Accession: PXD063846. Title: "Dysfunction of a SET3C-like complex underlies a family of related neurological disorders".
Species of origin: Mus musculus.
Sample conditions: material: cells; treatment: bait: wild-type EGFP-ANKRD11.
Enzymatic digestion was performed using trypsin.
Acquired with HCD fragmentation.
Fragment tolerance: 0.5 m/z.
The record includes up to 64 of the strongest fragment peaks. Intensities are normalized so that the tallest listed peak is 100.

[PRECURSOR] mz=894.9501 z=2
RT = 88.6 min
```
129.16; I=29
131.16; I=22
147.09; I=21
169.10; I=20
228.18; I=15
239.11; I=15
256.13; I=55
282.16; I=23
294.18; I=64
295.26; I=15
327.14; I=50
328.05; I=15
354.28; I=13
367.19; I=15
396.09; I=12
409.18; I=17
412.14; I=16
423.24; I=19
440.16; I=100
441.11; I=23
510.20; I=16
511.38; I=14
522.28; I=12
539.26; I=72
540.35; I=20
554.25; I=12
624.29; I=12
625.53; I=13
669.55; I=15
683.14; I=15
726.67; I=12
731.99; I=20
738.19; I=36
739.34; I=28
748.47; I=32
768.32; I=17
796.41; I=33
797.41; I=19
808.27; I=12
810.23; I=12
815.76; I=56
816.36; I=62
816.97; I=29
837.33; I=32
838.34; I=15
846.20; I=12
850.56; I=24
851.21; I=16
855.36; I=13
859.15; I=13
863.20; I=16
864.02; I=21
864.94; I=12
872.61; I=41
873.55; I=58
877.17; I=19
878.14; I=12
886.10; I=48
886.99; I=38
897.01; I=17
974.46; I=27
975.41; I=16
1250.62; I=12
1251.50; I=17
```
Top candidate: [Carbamidomethyl]-TPALVFEHVNNTDFK
Est. probability: 0.65
Runners-up: none in contention
Precursor neutral mass: 1787.886 Da
Fragment matches:
147.09,y1 +K
294.18,y2 +F
409.18,y3 +D
510.20,y4 +T
624.29,y5 +N
738.19,y6 +N
837.33,y7 +V
974.46,y8 +H
1250.62,y10 +FE
731.99,y12²⁺ +LV
816.36,y14²⁺ +PA
256.13,b2 +[Carbamidomethyl]-TP
327.14,b3 +A
440.16,b4 +L
539.26,b5 +V
748.47,b13²⁺
129.16,y1-H2O
131.16,a1
228.18,a2
412.14,a4
886.10,precursor-H2O²⁺
441.11,b4 M+1
540.35,b5 M+1
838.34,y7 M+1
975.41,y8 M+1